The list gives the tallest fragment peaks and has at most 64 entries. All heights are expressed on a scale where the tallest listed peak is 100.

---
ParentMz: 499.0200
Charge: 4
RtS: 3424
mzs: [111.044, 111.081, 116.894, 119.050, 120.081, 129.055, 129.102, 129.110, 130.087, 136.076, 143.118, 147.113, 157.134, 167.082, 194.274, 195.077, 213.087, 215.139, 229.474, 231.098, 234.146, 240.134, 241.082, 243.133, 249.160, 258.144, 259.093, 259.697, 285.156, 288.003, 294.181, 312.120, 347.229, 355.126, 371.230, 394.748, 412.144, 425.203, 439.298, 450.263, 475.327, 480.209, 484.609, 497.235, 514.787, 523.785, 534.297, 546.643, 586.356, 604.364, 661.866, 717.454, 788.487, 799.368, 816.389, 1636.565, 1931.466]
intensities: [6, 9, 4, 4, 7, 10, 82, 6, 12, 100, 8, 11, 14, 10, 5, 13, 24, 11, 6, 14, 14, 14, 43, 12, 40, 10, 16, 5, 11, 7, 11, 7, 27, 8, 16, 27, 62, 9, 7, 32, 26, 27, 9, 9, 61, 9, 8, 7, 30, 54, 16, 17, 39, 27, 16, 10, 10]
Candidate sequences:
* EENGLKYIEEAIEKLSK (99%)
Precursor error: +4.7 ppm
Matched intensity: 72%
Backbone bonds with an ion: 10 of 16
Measured neutral mass: 1992.051 Da
Order taken from the database: N3-K6, Y7-I8
Assignments: immonium Y (136.076); y1-H2O (129.102); b4-H2O (412.144); y9-H2O 2+ (514.787); y5 (604.364); b2-H2O (241.082); y7 (788.487); y8-H2O 2+ (450.263); y5-H2O (586.356); y7 2+ (394.748); y3 (347.229); y4 (475.327); y6 (717.454); y11 2+ (661.866); b7-H2O (816.389); b2 (259.093); IEK internal (371.230); EK-H2O internal (240.134); a2 (231.098); y2 (234.146); IE internal (243.133); y1-NH3 (130.087); NGL internal (285.156); y1 (147.113); IE-CO internal (215.139); EK internal (258.144); y9 2+ (523.785); b3-H2O (355.126); KYIE internal (534.297)

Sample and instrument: The material is from Homo sapiens. The protease here was trypsin. Tandem mass spectra were obtained by HCD.